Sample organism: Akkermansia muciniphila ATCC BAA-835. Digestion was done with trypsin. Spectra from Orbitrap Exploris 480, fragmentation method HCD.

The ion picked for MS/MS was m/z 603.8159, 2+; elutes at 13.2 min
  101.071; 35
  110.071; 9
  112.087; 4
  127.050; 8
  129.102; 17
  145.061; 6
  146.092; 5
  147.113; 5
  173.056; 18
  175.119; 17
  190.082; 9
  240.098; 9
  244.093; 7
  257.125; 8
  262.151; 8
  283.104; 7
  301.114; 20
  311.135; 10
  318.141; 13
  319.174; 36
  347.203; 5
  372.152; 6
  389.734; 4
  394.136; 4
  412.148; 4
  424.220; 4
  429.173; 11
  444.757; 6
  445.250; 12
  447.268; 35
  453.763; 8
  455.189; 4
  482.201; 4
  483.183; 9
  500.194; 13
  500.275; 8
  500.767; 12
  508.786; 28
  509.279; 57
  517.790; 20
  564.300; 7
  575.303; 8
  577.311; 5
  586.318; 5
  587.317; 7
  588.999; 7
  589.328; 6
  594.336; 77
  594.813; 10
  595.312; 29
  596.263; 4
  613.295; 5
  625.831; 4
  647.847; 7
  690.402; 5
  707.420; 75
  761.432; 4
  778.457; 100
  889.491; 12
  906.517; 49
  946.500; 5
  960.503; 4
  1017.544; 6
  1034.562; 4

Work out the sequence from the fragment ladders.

The precursor at m/z 603.8159 with charge 2+ has a neutral mass of 1205.617 Da.

For the y series, read from the C-terminus and start from water plus a proton (19.018):
y1 175.119: +156.101 = R
y2 262.151: +87.032 = S
y3 319.174: +57.023 = G
y4 447.268: +128.094 = K
y5 594.336: +147.068 = F
y6 707.420: +113.084 = L/I
y7 778.457: +71.037 = A
y8 906.517: +128.060 = Q
Step from the final y ion to the whole peptide (MH+): 300.11 = a gap that could be H + Y, or N + W

Take a proton (1.007) as the start and read the b series from the N-terminus:
b2 173.056: +172.049 = a gap that could be D + G
b3 301.114: +128.058 = Q
b4 429.173: +128.059 = Q
b6 613.295: +184.122 = a gap that could be A + L/I

From these steps alone: <gap 172.049>QQALFKGSR. Read L as L or I.

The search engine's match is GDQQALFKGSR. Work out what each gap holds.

172.049 Da is GD, whose residues add up to 172.048.
Total: 1205.615 Da calculated, 1205.617 Da from the precursor.

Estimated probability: 99%
Fragment matches: y7 at 778.457, y5 at 594.336, y6 at 707.420, y9-NH3++ at 509.279, y8 at 906.517, y3 at 319.174, immonium Q at 101.071, y4 at 447.268, y9-H2O++ at 508.786, b3 at 301.114, y9++ at 517.790, b2 at 173.056, y1 at 175.119, y8-NH3++ at 445.250, y8-NH3 at 889.491, b4 at 429.173, prec-H2O++ at 594.813, b5-NH3 at 483.183, internal-QQ at 257.125, y8++ at 453.763, y2 at 262.151, y10++ at 575.303, b3-H2O at 283.104, internal-DQ at 244.093, y9-NH3 at 1017.544, internal-DQQ at 372.152, a2 at 145.061, y8-H2O++ at 444.757, b6 at 613.295, y5-NH3 at 577.311, y7++ at 389.734, y7-NH3 at 761.432, b6-NH3 at 596.263, b5-H2O at 482.201, b4-NH3 at 412.148, immonium R-NH3 at 112.087